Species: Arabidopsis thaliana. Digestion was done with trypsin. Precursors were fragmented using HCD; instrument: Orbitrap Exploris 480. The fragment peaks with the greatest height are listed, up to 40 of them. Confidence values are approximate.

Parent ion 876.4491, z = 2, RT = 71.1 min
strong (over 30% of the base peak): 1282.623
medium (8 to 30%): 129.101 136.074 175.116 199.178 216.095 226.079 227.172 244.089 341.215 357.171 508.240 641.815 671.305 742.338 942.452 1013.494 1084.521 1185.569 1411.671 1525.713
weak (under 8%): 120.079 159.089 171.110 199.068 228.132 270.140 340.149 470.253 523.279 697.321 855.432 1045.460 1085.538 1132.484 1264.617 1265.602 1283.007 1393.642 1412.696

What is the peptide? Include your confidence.
1. IINEPTAASLAYGFER: secure

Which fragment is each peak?
175.12 is y1; 508.24 is y4; 671.31 is y5; 742.34 is y6; 855.43 is y7; 942.45 is y8; 1013.49 is y9; 1084.52 is y10; 1185.57 is y11; 1282.62 is y12; 641.82 is y12 2+; 1411.67 is y13; 1525.71 is y14; 227.17 is b2; 341.22 is b3; 470.25 is b4; 1264.62 is y12-H2O; 1265.60 is y12-NH3; 1393.64 is y13-H2O; 697.32 is y13-H2O 2+; 199.18 is a2; 216.10 is internal NE-CO; 226.08 is internal NE-H2O; 228.13 is internal IN; 244.09 is internal NE; 270.14 is internal PTA; 357.17 is internal INE; 120.08 is immonium F; 136.07 is immonium Y

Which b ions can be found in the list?
b2, b3 and b4.

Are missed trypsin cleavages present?
Missed cleavages: none.

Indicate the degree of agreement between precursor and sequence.
Compared with the calculated m/z (876.4518), the error amounts to -3.1 ppm.